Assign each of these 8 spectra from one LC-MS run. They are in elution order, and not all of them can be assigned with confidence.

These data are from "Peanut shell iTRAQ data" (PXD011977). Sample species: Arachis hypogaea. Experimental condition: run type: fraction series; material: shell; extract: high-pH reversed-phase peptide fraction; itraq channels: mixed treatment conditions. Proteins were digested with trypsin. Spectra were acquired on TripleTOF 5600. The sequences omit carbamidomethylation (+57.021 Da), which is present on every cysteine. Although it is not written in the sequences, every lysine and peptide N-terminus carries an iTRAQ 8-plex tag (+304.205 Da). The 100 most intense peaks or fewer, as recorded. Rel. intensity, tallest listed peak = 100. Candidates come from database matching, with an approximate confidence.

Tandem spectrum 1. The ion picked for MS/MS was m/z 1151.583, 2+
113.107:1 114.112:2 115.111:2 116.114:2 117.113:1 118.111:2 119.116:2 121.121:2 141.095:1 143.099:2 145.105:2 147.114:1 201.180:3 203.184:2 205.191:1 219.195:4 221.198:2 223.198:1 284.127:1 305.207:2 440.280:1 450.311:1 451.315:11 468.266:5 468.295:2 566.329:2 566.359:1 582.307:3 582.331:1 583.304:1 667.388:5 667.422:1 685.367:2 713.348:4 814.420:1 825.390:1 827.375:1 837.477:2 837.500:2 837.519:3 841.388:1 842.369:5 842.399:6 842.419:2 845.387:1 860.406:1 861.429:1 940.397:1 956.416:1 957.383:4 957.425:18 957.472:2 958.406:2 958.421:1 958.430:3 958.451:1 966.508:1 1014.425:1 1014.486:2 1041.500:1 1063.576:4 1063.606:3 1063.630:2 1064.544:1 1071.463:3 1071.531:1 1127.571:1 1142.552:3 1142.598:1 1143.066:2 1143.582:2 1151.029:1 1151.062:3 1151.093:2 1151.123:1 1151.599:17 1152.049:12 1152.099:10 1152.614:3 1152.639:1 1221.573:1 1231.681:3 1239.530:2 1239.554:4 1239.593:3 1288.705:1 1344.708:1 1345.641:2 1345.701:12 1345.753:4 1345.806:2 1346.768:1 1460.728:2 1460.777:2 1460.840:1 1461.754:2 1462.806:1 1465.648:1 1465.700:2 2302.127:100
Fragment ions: 451.315 -> y1, 667.388 -> y3, 837.500 -> y5, 1063.606 -> y7, 1231.681 -> y9, 1288.705 -> y10, 1345.701 -> y11, 1460.777 -> y12, 468.266 -> b1, 582.307 -> b2, 713.348 -> b3, 842.399 -> b4, 957.425 -> b5, 1071.463 -> b7, 1239.554 -> b9, 1465.648 -> b11, 940.397 -> b5-NH3, 1221.573 -> b9-H2O, 440.280 -> a1, 685.367 -> a3, 1142.552 -> p-H2O^2, 2302.127 -> p, 113.107 -> reporter ion, 114.112 -> reporter ion, 115.111 -> reporter ion, 116.114 -> reporter ion, 117.113 -> reporter ion, 118.111 -> reporter ion, 119.116 -> reporter ion, 121.121 -> reporter ion, 958.421 -> b5 iso1
Peptide: YNMEN[Deamidated]GGPAPEGITDK (0.90)

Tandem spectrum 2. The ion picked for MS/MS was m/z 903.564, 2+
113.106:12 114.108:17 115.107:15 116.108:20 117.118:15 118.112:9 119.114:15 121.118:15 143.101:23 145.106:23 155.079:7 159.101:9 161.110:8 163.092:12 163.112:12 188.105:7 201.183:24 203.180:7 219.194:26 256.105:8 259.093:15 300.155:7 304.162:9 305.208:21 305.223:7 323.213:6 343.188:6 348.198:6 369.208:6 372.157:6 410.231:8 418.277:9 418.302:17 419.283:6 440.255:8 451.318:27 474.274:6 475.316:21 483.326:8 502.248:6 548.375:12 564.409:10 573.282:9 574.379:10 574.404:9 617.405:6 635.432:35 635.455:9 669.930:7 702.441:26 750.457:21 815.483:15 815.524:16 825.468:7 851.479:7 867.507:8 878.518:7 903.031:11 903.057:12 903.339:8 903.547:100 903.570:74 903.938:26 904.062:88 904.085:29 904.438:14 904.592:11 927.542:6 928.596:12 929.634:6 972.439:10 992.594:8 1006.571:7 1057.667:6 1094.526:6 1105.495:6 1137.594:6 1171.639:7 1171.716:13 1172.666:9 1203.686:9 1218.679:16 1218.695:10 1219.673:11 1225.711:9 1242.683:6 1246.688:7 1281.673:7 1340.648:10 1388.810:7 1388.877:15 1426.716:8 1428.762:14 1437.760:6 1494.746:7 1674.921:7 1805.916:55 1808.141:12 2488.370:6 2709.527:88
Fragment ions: 451.318 -> y1, 564.409 -> y2, 635.432 -> y3, 750.457 -> y4, 878.518 -> y5, 1388.810 -> y10, 418.302 -> b1, 475.316 -> b2, 574.379 -> b3, 702.441 -> b4, 815.524 -> b5, 928.596 -> b6, 1171.716 -> b8, 1225.711 -> b9-NH3, 300.155 -> internal N[Deamidated]AL, 305.208 -> tag ion, 113.106 -> reporter ion, 114.108 -> reporter ion, 115.107 -> reporter ion, 116.108 -> reporter ion, 117.118 -> reporter ion, 118.112 -> reporter ion, 119.114 -> reporter ion, 121.118 -> reporter ion
Peptide: IGVQIIQN[Deamidated]ALK (0.98)

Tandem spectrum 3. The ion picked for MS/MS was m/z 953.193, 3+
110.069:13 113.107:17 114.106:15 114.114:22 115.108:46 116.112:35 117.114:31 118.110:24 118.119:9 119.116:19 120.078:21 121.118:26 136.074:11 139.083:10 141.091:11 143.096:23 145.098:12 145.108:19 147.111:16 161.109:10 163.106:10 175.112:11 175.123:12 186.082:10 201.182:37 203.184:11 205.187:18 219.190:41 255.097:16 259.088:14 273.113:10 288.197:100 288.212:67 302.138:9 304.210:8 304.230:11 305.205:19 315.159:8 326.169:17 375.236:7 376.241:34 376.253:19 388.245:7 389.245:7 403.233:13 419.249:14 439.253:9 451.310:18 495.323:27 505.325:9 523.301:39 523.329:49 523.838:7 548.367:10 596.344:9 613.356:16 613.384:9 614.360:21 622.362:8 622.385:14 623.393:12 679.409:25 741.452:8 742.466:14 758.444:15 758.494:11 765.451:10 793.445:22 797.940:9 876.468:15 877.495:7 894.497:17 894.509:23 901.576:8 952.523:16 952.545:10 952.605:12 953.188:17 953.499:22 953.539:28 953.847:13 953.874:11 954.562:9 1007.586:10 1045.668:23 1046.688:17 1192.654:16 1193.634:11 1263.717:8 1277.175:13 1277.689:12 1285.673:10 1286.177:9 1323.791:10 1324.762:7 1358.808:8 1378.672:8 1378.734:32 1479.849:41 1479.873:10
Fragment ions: 288.197 -> y2, 403.233 -> y3, 613.356 -> y5, 1045.668 -> y6, 523.329 -> y6^2, 1479.849 -> y10, 797.940 -> y11^2, 376.253 -> b1, 622.385 -> b3, 679.409 -> b4, 793.445 -> b5, 894.497 -> b6, 1007.586 -> b7, 1192.654 -> b9, 1263.717 -> b10, 1378.734 -> b11, 1285.673 -> b19^2, 596.344 -> y5-NH3, 1277.175 -> b19-NH3^2, 495.323 -> a2, 765.451 -> a5, 953.188 -> p^3, 326.169 -> internal PLD, 439.253 -> internal PLDL, 136.074 -> immonium Y, 113.107 -> reporter ion, 114.106 -> reporter ion, 114.114 -> reporter ion, 115.108 -> reporter ion, 116.112 -> reporter ion, 117.114 -> reporter ion, 118.110 -> reporter ion, 118.119 -> reporter ion, 119.116 -> reporter ion, 121.118 -> reporter ion, 623.393 -> b3 iso1, 1286.177 -> b19^2 iso1
Peptide: AFVGNTIGQAN[Deamidated]GVYDKPLDLR (0.98)

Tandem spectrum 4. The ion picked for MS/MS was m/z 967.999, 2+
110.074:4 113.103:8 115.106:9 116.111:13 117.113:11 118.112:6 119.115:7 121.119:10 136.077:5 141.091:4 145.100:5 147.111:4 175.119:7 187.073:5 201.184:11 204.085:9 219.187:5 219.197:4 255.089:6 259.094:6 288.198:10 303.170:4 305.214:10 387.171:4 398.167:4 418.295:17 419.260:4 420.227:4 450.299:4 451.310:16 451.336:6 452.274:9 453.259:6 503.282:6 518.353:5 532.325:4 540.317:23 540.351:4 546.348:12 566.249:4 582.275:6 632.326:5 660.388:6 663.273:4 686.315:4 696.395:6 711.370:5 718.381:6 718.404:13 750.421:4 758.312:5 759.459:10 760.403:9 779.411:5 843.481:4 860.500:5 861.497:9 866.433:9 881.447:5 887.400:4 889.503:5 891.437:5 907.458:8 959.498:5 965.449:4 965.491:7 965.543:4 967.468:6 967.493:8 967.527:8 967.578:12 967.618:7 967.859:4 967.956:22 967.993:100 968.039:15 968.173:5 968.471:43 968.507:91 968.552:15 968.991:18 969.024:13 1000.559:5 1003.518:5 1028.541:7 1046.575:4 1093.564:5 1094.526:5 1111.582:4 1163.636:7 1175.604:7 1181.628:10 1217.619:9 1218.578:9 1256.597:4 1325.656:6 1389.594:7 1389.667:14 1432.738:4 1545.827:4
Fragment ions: 175.119 -> y1, 632.326 -> y5, 760.403 -> y6, 907.458 -> y7, 1389.667 -> y11, 418.295 -> b1, 546.348 -> b2, 718.404 -> b4, 1028.541 -> b6, 1175.604 -> b7, 686.315 -> y11-H2O^2, 518.353 -> a2, 959.498 -> p-NH3^2, 967.993 -> p^2, 136.077 -> immonium Y, 305.214 -> tag ion, 113.103 -> reporter ion, 115.106 -> reporter ion, 116.111 -> reporter ion, 117.113 -> reporter ion, 118.112 -> reporter ion, 119.115 -> reporter ion, 121.119 -> reporter ion
Peptide: LQGN[Deamidated]YFFQEQLSR (0.95)

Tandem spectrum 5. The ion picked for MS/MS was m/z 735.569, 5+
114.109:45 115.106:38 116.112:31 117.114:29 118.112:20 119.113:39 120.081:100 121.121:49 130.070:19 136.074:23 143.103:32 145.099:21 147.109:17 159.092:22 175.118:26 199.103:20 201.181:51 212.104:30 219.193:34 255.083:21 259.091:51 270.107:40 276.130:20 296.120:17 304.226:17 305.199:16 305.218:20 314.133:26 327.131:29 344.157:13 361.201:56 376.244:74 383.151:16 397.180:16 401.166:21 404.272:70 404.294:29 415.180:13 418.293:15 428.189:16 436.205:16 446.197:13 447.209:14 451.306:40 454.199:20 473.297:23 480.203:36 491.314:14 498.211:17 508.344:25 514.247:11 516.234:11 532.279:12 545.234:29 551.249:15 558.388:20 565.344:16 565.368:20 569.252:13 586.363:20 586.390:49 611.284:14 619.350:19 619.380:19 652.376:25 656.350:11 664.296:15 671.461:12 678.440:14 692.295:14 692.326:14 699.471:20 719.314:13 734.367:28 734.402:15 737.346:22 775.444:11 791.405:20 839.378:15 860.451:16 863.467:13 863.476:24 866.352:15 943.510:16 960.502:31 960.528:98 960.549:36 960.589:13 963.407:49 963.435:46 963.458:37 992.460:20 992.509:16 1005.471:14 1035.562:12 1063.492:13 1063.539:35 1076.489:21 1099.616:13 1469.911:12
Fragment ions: 508.344 -> y2, 565.368 -> y3, 863.476 -> y6, 960.549 -> y7, 960.528 -> y16^2, 491.314 -> b2, 619.380 -> b3, 791.405 -> b5, 992.509 -> b7, 1063.539 -> b8, 943.510 -> y7-NH3, 473.297 -> b2-H2O, 860.451 -> b6-H2O, 114.109 -> reporter ion, 115.106 -> reporter ion, 116.112 -> reporter ion, 117.114 -> reporter ion, 118.112 -> reporter ion, 119.113 -> reporter ion, 121.121 -> reporter ion
Peptide: VSQN[Deamidated]GSNAPGDGFAFFIAPTDTTIPPNSGGK (0.75); alternatively VSQNGSN[Deamidated]APGDGFAFFIAPTDTTIPPNSGGK (0.05)
Positional isomers that this scan does not fully resolve.

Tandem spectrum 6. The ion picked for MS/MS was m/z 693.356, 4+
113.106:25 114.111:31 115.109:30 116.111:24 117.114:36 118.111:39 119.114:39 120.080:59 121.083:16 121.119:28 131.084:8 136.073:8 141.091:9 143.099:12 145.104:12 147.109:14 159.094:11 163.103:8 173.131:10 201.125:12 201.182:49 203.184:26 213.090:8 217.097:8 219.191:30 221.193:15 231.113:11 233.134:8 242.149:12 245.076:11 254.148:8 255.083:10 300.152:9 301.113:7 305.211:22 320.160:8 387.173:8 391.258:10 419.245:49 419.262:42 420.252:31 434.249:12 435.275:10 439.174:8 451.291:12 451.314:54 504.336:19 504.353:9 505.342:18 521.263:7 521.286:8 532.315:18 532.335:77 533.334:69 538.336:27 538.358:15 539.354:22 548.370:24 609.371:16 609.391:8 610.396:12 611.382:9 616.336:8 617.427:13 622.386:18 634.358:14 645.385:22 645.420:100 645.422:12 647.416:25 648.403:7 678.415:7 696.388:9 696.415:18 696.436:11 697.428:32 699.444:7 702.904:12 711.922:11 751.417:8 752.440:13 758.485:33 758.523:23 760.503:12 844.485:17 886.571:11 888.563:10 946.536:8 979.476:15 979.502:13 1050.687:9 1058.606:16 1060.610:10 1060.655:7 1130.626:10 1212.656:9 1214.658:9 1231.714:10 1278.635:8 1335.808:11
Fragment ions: 451.314 -> y1, 622.386 -> y3, 751.417 -> y4, 434.249 -> b1, 521.286 -> b2, 634.358 -> b3, 979.476 -> b6, 1278.635 -> b9, 305.211 -> tag ion, 113.106 -> reporter ion, 114.111 -> reporter ion, 115.109 -> reporter ion, 116.111 -> reporter ion, 117.114 -> reporter ion, 118.111 -> reporter ion, 119.114 -> reporter ion, 121.119 -> reporter ion
Peptide: ESLETN[Deamidated]LEGLTVDEALEGNK (0.40); alternatively ESLETN[Deamidated]LEGLTVDEAIEGNK (0.40)
Mass alone cannot separate the I and L versions.

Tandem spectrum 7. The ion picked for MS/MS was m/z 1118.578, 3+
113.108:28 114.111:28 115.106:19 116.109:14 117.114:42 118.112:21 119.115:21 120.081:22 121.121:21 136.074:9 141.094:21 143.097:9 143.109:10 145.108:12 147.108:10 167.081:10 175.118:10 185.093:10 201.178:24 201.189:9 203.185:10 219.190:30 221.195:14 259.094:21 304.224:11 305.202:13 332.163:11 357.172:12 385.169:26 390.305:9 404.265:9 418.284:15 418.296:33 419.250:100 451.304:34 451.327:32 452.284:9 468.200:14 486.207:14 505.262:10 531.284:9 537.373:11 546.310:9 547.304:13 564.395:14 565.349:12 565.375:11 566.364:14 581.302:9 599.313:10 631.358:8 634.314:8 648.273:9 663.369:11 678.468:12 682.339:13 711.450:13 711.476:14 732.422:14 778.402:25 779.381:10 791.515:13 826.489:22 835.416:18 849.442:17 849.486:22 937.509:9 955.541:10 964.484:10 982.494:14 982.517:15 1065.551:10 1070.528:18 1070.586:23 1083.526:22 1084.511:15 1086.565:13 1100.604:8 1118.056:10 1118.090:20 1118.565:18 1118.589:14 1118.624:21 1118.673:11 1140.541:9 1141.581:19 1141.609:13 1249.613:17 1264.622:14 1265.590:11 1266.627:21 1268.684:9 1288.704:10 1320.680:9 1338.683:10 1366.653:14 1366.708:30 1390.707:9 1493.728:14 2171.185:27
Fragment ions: 451.327 -> y1, 564.395 -> y2, 711.476 -> y3, 826.489 -> y4, 955.541 -> y5, 1070.586 -> y6, 1141.609 -> y7, 419.250 -> b1, 663.369 -> b3, 778.402 -> b4, 835.416 -> b5, 982.494 -> b6, 1083.526 -> b7, 1366.708 -> b10, 964.484 -> b6-H2O, 1065.551 -> b7-H2O, 1249.613 -> b9-H2O, 1118.565 -> p^3, 385.169 -> internal PTGE, 113.108 -> reporter ion, 114.111 -> reporter ion, 115.106 -> reporter ion, 116.109 -> reporter ion, 117.114 -> reporter ion, 118.112 -> reporter ion, 119.115 -> reporter ion, 121.121 -> reporter ion
Peptide: NPFDGFTPSVPTGETLTFADEN[Deamidated]FIK (0.90)

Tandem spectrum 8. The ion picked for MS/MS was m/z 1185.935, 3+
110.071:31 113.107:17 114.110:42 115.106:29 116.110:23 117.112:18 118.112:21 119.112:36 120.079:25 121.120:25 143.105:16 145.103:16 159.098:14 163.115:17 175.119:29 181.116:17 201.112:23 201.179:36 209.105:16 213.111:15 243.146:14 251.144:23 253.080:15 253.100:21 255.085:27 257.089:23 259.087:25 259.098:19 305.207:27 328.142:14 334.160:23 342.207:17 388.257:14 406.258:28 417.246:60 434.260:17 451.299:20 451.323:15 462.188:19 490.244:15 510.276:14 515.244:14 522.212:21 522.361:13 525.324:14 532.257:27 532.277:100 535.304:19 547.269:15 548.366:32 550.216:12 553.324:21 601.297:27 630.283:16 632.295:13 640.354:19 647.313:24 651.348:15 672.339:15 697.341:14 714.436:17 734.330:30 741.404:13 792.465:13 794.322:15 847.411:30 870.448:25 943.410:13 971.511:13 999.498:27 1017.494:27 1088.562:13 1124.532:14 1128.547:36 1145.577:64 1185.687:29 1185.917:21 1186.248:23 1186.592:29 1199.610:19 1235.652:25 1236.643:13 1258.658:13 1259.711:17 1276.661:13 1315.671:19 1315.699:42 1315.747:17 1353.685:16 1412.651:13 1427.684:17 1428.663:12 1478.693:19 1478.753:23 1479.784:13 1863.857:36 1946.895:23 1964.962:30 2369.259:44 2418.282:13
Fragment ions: 175.119 -> y1, 417.246 -> y3, 532.277 -> y4, 734.330 -> y6, 847.411 -> y7, 1088.562 -> y10, 1145.577 -> y11, 1258.658 -> y12, 1315.671 -> y13, 1478.753 -> y14, 406.258 -> b1, 553.324 -> b2, 640.354 -> b3, 741.404 -> b4, 870.448 -> b5, 999.498 -> b6, 1128.547 -> b7, 1427.684 -> b10, 1863.857 -> b14, 1964.962 -> b15, 515.244 -> y4-NH3, 630.283 -> y5-NH3, 1946.895 -> b15-H2O, 525.324 -> a2, 1185.917 -> p^3, 110.071 -> immonium H, 113.107 -> reporter ion, 114.110 -> reporter ion, 115.106 -> reporter ion, 116.110 -> reporter ion, 117.112 -> reporter ion, 118.112 -> reporter ion, 119.112 -> reporter ion, 121.120 -> reporter ion, 1186.248 -> p^3 iso1, 1186.592 -> p^3 iso2
Peptide: TFSTEEEALDLAHDTIYGLGAAVISN[Deamidated]DLER (0.90)